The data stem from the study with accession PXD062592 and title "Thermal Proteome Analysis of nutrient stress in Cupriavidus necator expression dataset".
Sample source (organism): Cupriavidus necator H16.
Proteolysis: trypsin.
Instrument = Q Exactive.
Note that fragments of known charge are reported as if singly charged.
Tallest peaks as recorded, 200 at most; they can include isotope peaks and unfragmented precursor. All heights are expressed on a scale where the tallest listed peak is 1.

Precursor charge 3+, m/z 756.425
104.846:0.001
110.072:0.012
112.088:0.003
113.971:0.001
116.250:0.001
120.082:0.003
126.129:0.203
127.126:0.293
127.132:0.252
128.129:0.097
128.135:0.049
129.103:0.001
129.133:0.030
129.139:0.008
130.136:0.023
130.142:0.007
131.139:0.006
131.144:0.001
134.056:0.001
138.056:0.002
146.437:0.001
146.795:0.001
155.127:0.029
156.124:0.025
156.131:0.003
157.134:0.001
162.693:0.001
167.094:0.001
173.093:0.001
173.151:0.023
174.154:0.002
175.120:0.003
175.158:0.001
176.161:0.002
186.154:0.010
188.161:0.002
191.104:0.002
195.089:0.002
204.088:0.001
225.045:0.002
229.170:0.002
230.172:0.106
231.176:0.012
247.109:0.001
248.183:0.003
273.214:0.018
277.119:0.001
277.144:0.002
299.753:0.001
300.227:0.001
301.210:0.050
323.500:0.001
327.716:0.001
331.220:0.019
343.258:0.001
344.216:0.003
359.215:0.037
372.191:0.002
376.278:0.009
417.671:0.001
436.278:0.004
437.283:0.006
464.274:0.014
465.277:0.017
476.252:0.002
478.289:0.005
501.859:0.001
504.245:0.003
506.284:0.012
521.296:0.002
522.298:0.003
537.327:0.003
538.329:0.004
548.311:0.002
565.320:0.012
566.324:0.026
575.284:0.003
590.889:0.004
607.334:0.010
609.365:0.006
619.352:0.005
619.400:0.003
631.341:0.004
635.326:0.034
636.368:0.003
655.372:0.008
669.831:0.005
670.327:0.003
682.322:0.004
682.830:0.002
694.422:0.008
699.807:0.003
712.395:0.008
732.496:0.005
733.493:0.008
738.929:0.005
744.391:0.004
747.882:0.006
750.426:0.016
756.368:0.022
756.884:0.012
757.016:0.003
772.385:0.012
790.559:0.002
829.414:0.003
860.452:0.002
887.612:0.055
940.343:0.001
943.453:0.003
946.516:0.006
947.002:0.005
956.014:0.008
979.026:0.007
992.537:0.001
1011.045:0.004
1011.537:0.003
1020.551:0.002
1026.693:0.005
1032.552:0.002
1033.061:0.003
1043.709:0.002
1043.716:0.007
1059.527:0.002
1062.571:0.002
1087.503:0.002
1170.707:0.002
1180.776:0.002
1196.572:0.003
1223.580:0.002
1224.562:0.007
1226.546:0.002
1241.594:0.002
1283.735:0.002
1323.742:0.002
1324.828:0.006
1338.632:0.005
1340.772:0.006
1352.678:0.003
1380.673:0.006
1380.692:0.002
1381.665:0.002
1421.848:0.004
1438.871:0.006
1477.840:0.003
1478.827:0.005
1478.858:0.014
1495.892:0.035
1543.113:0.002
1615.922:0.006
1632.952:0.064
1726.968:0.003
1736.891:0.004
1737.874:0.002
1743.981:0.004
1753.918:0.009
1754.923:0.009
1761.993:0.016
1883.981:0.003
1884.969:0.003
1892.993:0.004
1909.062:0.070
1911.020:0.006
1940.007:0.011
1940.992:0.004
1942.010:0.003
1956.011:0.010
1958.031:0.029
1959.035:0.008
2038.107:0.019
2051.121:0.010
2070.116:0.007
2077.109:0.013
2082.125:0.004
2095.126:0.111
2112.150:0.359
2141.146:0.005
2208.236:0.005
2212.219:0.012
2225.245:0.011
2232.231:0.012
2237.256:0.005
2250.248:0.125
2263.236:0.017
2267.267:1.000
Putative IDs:
#1 [+229.1629]-EFEHGNSGHRPGK[+229.1629]K[+229.1629] (probable, 90%)
Mods: a TMT 6/10/11-plex tag on the N-terminus, a TMT 6/10/11-plex tag on K13 and a TMT 6/10/11-plex tag on K14; Molecular formula: C91[13C]12H162N27[15N]3O27; Calculated mass: 2266.2539 Da; Intensity explained: 66%; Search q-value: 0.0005; Organism: Cupriavidus necator; Observed mass: 2266.253 Da; Residues whose order the peaks leave open: G12-K13
Fragment ions:
* 110.072 = immonium H
* 112.088 = immonium R-NH3
* 120.082 = immonium F
* 126.129 = reporter
* 127.126 = reporter
* 127.132 = reporter
* 128.129 = reporter
* 128.135 = reporter
* 129.133 = reporter
* 129.139 = reporter
* 130.136 = reporter
* 130.142 = reporter
* 131.139 = reporter
* 131.144 = reporter
* 230.172 = whole tag
* 231.176 = whole tag M+1
* 331.220 = a1
* 359.215 = b1
* 376.278 = y1
* 478.289 = a2
* 506.284 = b2
* 590.889 = y6^2+
* 607.334 = a3
* 619.400 = y7^2+
* 635.326 = b3
* 682.322 = b10-NH3^2+
* 682.830 = b10-NH3^2+ M+1
* 744.391 = a4
* 750.426 = p-H2O^3+
* 772.385 = b4
* 790.559 = y3
* 829.414 = b5
* 887.612 = y4
* 943.453 = b6
* 1026.693 = y5-NH3
* 1043.716 = y5
* 1087.503 = b8
* 1180.776 = y6
* 1196.572 = a9
* 1224.562 = b9
* 1324.828 = y8
* 1352.678 = a10
* 1380.673 = b10
* 1381.665 = b10 M+1
* 1421.848 = y9-NH3
* 1438.871 = y9
* 1478.858 = y10-NH3
* 1495.892 = y10
* 1615.922 = y11-NH3
* 1632.952 = y11
* 1743.981 = y12-H2O
* 1761.993 = y12
* 1909.062 = y13
* 2267.267 = p